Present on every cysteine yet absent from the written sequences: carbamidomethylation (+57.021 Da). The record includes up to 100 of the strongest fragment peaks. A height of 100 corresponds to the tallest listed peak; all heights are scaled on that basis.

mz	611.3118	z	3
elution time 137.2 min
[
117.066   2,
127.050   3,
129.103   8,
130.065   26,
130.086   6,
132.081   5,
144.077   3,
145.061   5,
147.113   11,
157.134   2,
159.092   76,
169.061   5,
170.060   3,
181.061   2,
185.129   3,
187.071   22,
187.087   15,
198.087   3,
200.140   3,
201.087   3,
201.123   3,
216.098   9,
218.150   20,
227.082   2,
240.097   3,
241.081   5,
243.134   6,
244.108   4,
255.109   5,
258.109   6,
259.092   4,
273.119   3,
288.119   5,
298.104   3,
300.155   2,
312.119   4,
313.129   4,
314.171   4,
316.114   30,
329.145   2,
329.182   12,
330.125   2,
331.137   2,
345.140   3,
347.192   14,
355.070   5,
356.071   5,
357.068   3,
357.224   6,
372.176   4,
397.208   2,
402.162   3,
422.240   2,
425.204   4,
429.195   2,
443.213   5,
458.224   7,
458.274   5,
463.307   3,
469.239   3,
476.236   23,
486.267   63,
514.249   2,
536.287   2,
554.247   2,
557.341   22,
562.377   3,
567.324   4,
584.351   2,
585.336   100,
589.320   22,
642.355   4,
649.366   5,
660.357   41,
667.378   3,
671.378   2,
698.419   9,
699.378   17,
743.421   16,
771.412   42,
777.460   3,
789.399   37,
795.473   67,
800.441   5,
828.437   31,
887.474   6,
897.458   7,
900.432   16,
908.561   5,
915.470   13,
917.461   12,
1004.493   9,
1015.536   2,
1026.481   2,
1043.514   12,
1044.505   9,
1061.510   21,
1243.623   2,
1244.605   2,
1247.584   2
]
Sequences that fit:
* RSLEVWGSQEALEEAK, 99%
Modified residues: none | Chemical formula: C79H126N22O28 | Calculated mass: 1830.9112 Da | Explained intensity: 70% | Source protein: DNA repair protein complementing XP-A cells (XPA, P23025) | Species: Homo sapiens | Neutral mass: 1830.914 Da
Peak assignments: 117.066 = int(GS-CO), 127.050 = int(GS-H2O), 129.103 = y1-H2O, 130.086 = y1-NH3, 145.061 = int(GS), 147.113 = y1, 157.134 = int(AL-CO), 159.092 = W immonium, 185.129 = int(AL), 198.087 = int(SQ-H2O), 200.140 = y2-H2O, 201.087 = int(EA), 201.123 = y2-NH3, 216.098 = int(SQ), 218.150 = y2, 240.097 = int(QE-H2O), 241.081 = int(EE-H2O), 243.134 = int(LE), 244.108 = int(WG), 255.109 = int(GSQ-H2O), 258.109 = int(QE), 259.092 = int(EE), 273.119 = int(GSQ), 314.171 = int(EAL), 329.145 = int(QEA), 329.182 = y3-H2O, 345.140 = int(SQE), 347.192 = y3, 357.224 = b3, 372.176 = int(LEE), 402.162 = int(GSQE), 443.213 = int(EALE), 458.224 = y4-H2O, 458.274 = a4, 469.239 = b4-NH3, 476.236 = y4, 486.267 = b4, 557.341 = a5, 567.324 = b5-H2O, 585.336 = b5, 589.320 = y5, 660.357 = y6, 743.421 = a6, 771.412 = b6, 789.399 = y7, 800.441 = a7, 828.437 = b7, 887.474 = a8, 897.458 = b8-H2O, 900.432 = y8-NH3, 915.470 = b8, 917.461 = y8, 1004.493 = y9, 1061.510 = y10, 1247.584 = y11

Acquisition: Sample source (organism): Homo sapiens. Conditions of this sample: strain: HEK293T; material: cells; method: Q Exactive, data-dependent MS/MS. The protease used was trypsin. Fragmentation by HCD.